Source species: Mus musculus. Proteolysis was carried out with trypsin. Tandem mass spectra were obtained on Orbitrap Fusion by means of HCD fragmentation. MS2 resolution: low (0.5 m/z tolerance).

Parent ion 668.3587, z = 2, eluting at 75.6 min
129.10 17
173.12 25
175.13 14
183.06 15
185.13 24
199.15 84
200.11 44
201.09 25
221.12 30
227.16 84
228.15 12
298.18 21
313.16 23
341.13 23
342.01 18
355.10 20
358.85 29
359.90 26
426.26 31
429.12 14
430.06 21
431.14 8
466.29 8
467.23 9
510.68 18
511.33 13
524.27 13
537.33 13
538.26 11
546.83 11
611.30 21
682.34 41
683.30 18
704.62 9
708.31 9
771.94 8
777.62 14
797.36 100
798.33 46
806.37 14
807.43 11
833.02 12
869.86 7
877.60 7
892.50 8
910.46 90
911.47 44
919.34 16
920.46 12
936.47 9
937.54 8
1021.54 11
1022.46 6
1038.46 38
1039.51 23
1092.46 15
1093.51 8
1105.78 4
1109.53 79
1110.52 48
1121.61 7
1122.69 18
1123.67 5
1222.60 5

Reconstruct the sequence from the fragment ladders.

From precursor m/z 668.3587 and charge 2+, the neutral mass comes to 1334.703 Da.

y series, read from the C-terminus, starting from water plus a proton (19.018):
y1 175.13: +156.11 = R
y ion 524.27: +349.14 = a gap that may be W + Y (this step gives no order)
y ion 611.30: +87.03 = S
y ion 682.34: +71.04 = A
y ion 797.36: +115.02 = D
y ion 910.46: +113.10 = L/I
y ion 1038.46: +128.00 = K/Q
y ion 1109.53: +71.07 = A
y ion 1222.60: +113.07 = L/I
From the end of the y ladder to the whole peptide (MH+): 113.11 = L/I

b ions: N-terminus first, starting mass one proton (1.007):
b2 227.16: +226.15 = a gap that may be E + P, or L/I + L/I (this step gives no order)
b3 298.18: +71.02 = A
b4 426.26: +128.08 = K/Q

So far the sequence reads LLA(K/Q)LDAS<gap 349.14>R, with masses in place of the unread parts. Each L may be isoleucine.

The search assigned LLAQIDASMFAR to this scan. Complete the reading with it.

Gap 349.14 -> MFA (349.146)
The peptide's calculated mass is 1334.702 Da.

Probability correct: 99%
Assigned peaks: 175.13 y1; 199.15 a2; 227.16 b2; 298.18 b3; 426.26 b4; 511.33 a5; 524.27 y4; 611.30 y5; 682.34 y6; 683.30 y6 iso1; 708.31 b7-17; 797.36 y7; 798.33 y7 iso1; 892.50 y8-18; 910.46 y8; 911.47 y8 iso1; 1038.46 y9; 1039.51 y9 iso1; 1092.46 y10-17; 1093.51 y10-17 iso1; 1109.53 y10; 1110.52 y10 iso1; 1222.60 y11